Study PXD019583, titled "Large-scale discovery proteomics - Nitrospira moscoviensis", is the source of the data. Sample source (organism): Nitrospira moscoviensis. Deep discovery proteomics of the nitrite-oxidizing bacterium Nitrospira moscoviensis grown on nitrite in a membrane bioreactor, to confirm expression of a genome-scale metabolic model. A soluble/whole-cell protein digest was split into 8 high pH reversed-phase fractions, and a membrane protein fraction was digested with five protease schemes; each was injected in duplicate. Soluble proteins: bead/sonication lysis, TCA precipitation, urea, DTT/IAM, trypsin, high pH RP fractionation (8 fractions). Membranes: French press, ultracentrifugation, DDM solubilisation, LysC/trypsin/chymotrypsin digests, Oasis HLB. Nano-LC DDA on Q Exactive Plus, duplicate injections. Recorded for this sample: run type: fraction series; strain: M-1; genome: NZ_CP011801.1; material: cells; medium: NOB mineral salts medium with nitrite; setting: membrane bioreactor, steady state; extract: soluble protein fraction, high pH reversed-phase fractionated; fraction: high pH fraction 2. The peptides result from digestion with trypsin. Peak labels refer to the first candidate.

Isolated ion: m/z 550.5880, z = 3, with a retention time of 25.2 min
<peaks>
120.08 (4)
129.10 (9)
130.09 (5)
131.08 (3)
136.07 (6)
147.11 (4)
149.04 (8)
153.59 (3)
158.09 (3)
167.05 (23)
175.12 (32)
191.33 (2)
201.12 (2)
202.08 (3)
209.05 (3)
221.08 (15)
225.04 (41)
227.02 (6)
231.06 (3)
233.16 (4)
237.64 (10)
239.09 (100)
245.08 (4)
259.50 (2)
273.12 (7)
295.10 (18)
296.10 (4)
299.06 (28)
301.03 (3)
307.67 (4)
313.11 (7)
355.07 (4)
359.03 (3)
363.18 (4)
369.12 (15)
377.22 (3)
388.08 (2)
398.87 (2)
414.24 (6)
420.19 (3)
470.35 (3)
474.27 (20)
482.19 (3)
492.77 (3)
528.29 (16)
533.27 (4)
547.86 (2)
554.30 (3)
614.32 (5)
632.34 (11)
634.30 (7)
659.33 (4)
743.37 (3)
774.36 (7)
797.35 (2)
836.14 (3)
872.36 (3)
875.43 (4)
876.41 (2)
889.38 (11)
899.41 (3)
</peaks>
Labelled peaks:
175.12 y1
377.22 y3
474.27 y4
237.64 y4^2+
632.34 y6
876.41 y8
414.24 b4
528.29 b5
659.33 b6
774.36 b7
889.38 b8
158.09 y1-NH3
614.32 y6-H2O
307.67 y6-H2O^2+
743.37 y7-H2O
872.36 b8-NH3
Proposed peptide: RGSLNMDDEGTPTTR (prob. 99%)
PTMs: none | Molecular formula: C64H108N22O27S | Cleavages seen: 9 of 14 | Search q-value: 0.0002 | Observed mass: 1648.742 Da | Residues whose order the peaks leave open: R1-L4, G10-T11